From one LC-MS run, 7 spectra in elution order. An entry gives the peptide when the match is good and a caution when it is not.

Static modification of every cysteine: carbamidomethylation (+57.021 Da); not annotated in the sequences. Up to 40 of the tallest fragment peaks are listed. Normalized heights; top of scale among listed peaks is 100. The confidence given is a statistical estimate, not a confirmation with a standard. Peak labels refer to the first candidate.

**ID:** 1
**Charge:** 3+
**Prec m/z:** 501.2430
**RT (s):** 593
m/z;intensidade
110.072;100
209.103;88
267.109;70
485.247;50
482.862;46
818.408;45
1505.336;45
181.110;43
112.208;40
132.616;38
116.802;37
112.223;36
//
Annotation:
imm. H	110.072
b2	209.103
HE internal	267.109
y4	485.247
a2	181.110
Proposed sequence: AHEHSVENLHNSK
Reliability: 60%

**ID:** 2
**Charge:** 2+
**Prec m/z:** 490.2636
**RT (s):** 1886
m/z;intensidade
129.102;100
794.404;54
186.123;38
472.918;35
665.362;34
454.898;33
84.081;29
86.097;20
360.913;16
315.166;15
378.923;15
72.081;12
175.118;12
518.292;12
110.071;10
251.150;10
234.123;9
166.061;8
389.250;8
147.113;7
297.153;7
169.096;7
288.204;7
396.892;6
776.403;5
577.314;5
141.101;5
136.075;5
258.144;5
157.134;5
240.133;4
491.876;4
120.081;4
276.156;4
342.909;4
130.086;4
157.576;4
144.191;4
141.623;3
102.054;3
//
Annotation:
y6	794.404
b2	186.123
y5	665.362
imm. K-17	84.081
imm. L/I	86.097
b3	315.166
y1	175.118
y4	518.292
y3	389.250
b3-18	297.153
b2-17	169.096
y2	288.204
imm. F	120.081
imm. E	102.054
Proposed sequence: GKEFETLR
Reliability: 99%
Explained intensity: 44%

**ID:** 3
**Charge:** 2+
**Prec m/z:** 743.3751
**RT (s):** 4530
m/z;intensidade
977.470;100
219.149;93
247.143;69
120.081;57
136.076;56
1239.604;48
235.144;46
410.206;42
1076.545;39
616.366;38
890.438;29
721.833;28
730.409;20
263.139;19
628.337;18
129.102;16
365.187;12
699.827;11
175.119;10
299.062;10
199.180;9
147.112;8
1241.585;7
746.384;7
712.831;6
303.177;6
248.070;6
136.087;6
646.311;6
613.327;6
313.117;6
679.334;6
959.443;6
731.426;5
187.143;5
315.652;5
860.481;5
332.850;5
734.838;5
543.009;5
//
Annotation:
y9	977.470
a2	219.149
b2	247.143
imm. F	120.081
imm. Y	136.076
y11	1239.604
VY-28 internal	235.144
b3	410.206
y10	1076.545
y6	616.366
y8	890.438
y7	730.409
VY internal	263.139
y1-18	129.102
y1	147.112
SC internal	248.070
Proposed sequence: FVYVSCNPSTLAK
Reliability: 99%
Explained intensity: 78%

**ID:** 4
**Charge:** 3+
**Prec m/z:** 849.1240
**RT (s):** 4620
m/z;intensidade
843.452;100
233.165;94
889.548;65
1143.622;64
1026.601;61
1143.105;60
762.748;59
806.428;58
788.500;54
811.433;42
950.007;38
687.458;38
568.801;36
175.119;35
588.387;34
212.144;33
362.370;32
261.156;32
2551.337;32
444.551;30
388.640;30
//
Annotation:
parent-17^3	843.452
a2	233.165
y8	889.548
y9	1026.601
y21^2	1143.105
y7	788.500
y22^3	811.433
y6	687.458
y5	588.387
b2	261.156
Proposed sequence: IFSGDKDLTQLATEHTTVAITRK
Reliability: 90%
Explained intensity: 56%

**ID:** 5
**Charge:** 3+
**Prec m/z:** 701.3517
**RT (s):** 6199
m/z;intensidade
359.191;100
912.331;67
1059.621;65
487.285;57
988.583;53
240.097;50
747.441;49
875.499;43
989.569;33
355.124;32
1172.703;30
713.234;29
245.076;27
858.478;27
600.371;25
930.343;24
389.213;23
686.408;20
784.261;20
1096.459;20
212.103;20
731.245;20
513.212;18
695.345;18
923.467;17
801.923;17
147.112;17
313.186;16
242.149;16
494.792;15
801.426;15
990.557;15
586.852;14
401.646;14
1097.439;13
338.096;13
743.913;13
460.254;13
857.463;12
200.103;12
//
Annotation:
y3	359.191
b8-18	912.331
y9	1059.621
y4	487.285
y8	988.583
b2-17	240.097
y6	747.441
y7	875.499
b3-17	355.124
y10	1172.703
b6-18	713.234
DE internal	245.076
y7-17	858.478
y5	600.371
b8	930.343
y12^2	686.408
b7-18	784.261
b10-18	1096.459
b6	731.245
parent-18^3	695.345
y16^2	923.467
y14^2 13C	801.923
y1	147.112
AQL internal	313.186
QL internal	242.149
y8^2	494.792
y14^2	801.426
y10^2	586.852
b10-17	1097.439
y13^2	743.913
ALQF internal	460.254
AQ internal	200.103
Proposed sequence: QQDEDDAQLALQFIKPDK
Reliability: 99%
Explained intensity: 87%

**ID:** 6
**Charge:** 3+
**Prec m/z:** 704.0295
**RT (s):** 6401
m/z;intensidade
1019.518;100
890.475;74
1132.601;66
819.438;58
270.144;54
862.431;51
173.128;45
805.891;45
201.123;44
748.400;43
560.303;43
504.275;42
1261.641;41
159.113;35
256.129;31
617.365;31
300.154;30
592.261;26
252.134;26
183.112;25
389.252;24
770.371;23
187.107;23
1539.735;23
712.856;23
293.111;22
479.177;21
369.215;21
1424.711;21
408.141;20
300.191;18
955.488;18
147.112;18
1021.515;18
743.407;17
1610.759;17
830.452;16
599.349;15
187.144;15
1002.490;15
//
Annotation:
y9	1019.518
y8	890.475
y10	1132.601
y7	819.438
b3-18	270.144
y15^2	862.431
a2	173.128
y14^2	805.891
b2	201.123
y6	748.400
y4	504.275
y11	1261.641
SV-28 internal	159.113
y5	617.365
LAD internal	300.154
b2-18	183.112
y3	389.252
y13^2	770.371
SV internal	187.107
y13	1539.735
y12^2	712.856
YE internal	293.111
ADYE internal	479.177
b4-18	369.215
y12	1424.711
DYE internal	408.141
SVL internal	300.191
y17^2	955.488
y1	147.112
y14	1610.759
y5-18	599.349
y9-17	1002.490
Proposed sequence: LSSVLADYEIEAAMIDNKK
Reliability: 99%
Explained intensity: 85%

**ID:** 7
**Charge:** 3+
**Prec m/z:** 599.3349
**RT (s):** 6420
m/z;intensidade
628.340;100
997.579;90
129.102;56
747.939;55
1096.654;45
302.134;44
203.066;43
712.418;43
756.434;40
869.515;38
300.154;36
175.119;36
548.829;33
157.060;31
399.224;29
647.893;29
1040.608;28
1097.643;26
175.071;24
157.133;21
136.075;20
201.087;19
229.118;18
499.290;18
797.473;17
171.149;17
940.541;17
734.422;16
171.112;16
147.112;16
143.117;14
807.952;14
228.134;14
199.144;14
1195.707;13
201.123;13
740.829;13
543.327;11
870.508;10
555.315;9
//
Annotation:
y5	628.340
y9	997.579
y14^2	747.939
y10	1096.654
b3	302.134
b2	203.066
y13^2	712.418
y6	756.434
y7	869.515
VAE internal	300.154
y1	175.119
y10^2	548.829
VAEV internal	399.224
y12^2	647.893
a2	175.071
AE internal	201.087
EV internal	229.118
y9^2	499.290
y15^2	797.473
VV-28 internal	171.149
y8	940.541
VA internal	171.112
VA-28 internal	143.117
VGA internal	228.134
VV internal	199.144
y11	1195.707
EV-28 internal	201.123
Proposed sequence: SDVAEVVVGALKPIQDR
Reliability: 99%
Explained intensity: 76%

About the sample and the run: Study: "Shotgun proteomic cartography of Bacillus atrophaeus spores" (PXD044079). The sample under study is from Bacillus atrophaeus ATCC 9372. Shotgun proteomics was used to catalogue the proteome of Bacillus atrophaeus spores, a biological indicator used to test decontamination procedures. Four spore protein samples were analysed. Sample details: strain: ATCC 9372; material: spores; extract: SDS-PAGE single band, trypsin digest. The peptides come from proteins digested with trypsin. Which instrument? Q Exactive HF.